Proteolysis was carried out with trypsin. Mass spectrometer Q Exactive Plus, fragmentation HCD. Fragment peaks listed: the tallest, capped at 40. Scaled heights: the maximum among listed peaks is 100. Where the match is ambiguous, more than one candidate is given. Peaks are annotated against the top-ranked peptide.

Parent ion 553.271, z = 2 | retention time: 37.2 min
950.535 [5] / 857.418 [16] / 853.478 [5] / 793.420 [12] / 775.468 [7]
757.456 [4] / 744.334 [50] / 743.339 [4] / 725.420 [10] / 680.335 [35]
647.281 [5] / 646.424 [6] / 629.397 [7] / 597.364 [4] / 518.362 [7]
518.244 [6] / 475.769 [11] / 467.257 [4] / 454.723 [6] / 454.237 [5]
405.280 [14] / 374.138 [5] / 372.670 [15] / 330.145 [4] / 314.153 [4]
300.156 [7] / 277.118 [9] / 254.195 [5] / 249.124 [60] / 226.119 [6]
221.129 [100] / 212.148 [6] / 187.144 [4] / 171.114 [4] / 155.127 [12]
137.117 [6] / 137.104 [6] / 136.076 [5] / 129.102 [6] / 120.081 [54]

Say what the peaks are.
y1 155.13, y4 518.24, y5 647.28, y6 744.33, y6++ 372.67, y7 857.42, b2 249.12, y1-H2O 137.12, y4-CH4SO 454.24, y6-CH4SO 680.34, y7-CH4SO 793.42, a2 221.13, int(PEM(ox)) 374.14, imm F 120.08

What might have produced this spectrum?
TFLPEM(ox)SEK(+8) (0.99)

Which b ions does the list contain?
b2.

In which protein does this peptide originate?
NADH dehydrogenase [ubiquinone] 1 alpha subcomplex subunit 10, mitochondrial (NDUFA10, O95299), residues 244 to 252.

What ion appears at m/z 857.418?
m/z 857.418 is identified as y7, representing the last 7 residues (LPEMSEK), charge 1+.